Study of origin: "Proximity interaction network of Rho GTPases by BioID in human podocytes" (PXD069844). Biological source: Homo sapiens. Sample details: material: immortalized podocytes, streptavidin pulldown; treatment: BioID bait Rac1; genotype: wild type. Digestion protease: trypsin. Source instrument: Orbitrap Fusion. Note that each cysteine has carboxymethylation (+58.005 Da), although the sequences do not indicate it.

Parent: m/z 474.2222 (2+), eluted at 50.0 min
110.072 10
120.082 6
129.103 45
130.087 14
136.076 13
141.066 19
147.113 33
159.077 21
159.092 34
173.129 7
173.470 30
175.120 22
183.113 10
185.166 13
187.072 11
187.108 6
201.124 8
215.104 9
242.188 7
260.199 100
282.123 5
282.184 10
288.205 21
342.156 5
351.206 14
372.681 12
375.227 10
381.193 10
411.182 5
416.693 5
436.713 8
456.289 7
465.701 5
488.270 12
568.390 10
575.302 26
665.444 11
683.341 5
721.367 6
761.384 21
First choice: GEWSHGFK
Confidence in the match: near certain
Mods: none; Molecular formula: C44H58N12O12; Precursor mass error: +0.1 ppm; Explained intensity: 47%; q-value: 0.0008; Protein: Junctophilin-1 (JPH1, Q9HDC5); Residues: 84-91; Organism: Homo sapiens; Residues whose order the peaks leave open: G1-E2, G6-F7
Annotation: immonium H (110.072), immonium F (120.082), y1-H2O (129.103), y1-NH3 (130.087), y1 (147.113), a2 (159.077), immonium W (159.092), b2 (187.072), internal SHG (282.123), y3 (351.206), y6-NH3(2+) (372.681), y6(2+) (381.193), internal WSH (411.182), y7-H2O(2+) (436.713), prec-NH3(2+) (465.701), y4 (488.270), y5 (575.302), y6 (761.384)